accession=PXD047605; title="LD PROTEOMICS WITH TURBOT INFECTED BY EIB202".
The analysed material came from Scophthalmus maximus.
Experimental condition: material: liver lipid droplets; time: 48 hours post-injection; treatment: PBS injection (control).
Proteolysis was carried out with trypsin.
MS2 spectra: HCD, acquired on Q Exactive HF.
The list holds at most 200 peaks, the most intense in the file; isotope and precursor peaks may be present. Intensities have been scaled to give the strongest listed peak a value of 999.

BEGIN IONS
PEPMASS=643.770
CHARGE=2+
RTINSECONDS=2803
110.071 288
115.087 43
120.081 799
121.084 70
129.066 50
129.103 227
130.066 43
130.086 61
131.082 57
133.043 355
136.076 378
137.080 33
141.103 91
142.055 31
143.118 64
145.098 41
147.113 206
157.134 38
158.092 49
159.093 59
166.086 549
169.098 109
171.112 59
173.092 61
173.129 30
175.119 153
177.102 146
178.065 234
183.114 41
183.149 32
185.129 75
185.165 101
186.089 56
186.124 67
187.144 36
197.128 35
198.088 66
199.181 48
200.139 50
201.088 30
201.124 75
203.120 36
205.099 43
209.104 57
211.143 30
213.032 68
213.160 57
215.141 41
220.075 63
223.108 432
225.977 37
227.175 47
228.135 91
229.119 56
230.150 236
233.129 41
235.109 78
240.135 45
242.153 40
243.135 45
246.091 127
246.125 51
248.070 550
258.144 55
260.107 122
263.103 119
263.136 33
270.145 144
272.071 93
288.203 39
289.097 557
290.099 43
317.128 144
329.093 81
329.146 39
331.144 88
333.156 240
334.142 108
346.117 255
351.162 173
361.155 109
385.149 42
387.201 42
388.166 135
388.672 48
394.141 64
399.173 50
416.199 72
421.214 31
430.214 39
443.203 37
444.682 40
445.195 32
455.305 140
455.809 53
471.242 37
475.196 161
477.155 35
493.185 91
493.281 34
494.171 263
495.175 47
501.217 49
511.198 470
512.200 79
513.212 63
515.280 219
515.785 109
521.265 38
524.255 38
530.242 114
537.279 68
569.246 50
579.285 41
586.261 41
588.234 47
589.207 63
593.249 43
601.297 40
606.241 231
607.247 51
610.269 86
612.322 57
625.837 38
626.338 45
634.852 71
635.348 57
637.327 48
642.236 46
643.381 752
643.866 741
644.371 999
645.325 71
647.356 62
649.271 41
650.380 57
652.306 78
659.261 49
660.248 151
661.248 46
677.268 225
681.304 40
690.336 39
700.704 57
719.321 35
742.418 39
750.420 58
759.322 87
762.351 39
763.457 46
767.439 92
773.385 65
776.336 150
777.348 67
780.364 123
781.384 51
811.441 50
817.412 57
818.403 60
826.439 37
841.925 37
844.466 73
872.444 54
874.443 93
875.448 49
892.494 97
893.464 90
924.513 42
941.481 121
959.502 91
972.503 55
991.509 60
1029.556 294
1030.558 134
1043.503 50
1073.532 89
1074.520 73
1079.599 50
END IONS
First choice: SC[+57.0215]INMAVC[+57.0215]QGF (prob. 99%)
Modified residues: carbamidomethylation on C2 and carbamidomethylation on C8 | Elemental formula: C52H83N15O17S3 | Matched intensity: 34% | Bond coverage: 9 of 10 | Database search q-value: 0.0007 | Neutral mass: 1285.525 Da | Peptide ends: one end was not made by the enzyme | Stretches of unproven order: S1-C2
Peaks accounted for:
imm F: 120.081
imm F isotope: 121.084
imm C(cam): 133.043
y1+: 166.086
y2-H2O+: 205.099
a2+: 220.075
y2+: 223.108
b2+: 248.070
internal-NMA: 317.128
internal-AVC[+57.0215]: 331.144
a3+: 333.156
y3-NH3+: 334.142
internal-C[+57.0215]QG: 346.117
y3+: 351.162
b3+: 361.155
internal-C[+57.0215]IN: 388.166
internal-NMAV: 416.199
internal-INMA: 430.214
b4+: 475.196
y4-H2O+: 493.185
y4-NH3+: 494.171
y4-NH3+ isotope: 495.175
y4+: 511.198
y4+ isotope: 512.200
b5-H2O+: 588.234
b5-NH3+: 589.207
b5+: 606.241
b5+ isotope: 607.247
y5+: 610.269
b6-H2O+: 659.261
b6-NH3+: 660.248
b6-NH3+ isotope: 661.248
b6+: 677.268
y6+: 681.304
b7-NH3+: 759.322
b7+: 776.336